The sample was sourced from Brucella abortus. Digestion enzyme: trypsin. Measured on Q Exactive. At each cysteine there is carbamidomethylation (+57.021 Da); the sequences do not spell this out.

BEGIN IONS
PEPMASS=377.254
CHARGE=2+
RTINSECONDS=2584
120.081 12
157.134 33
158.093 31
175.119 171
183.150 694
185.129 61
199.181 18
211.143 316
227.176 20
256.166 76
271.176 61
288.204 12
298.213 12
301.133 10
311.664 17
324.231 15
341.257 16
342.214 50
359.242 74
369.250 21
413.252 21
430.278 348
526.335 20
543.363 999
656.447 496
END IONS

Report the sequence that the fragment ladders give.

The precursor m/z of 377.254 at charge 2+ translates to a neutral mass of 752.493 Da.

The y-ion series, read from the C-terminus, with a start of 19.018 (water plus a proton):
y1 175.119: +156.101 = R
y2 288.204: +113.085 = L/I
y3 359.242: +71.038 = A
y4 430.278: +71.036 = A
y5 543.363: +113.085 = L/I
y6 656.447: +113.084 = L/I
Interval from the last y ion to the full peptide (MH+): 97.05 = P

Stepping through the b ions from the N-terminus, beginning from a proton (1.007):
b2 211.143: +210.136 = possibly L/I + P
b3 324.231: +113.088 = L/I

The peptide assignment is PLLAAIR, for which the calculated mass is 752.491 Da. The ladders do not distinguish L from I.

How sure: 0.90
Alternatives: PLIAALR (confidence 0.05)
Assigned peaks for the first candidate: 157.134 (int LA-28); 158.093 (y1-17); 175.119 (y1); 183.150 (a2); 185.129 (int LA); 199.181 (int LL-28); 211.143 (b2); 227.176 (int LL); 256.166 (int LAA); 271.176 (y2-17); 288.204 (y2); 298.213 (int LLA); 324.231 (b3); 342.214 (y3-17); 359.242 (y3); 369.250 (int LLAA); 413.252 (y4-17); 430.278 (y4); 526.335 (y5-17); 543.363 (y5); 656.447 (y6)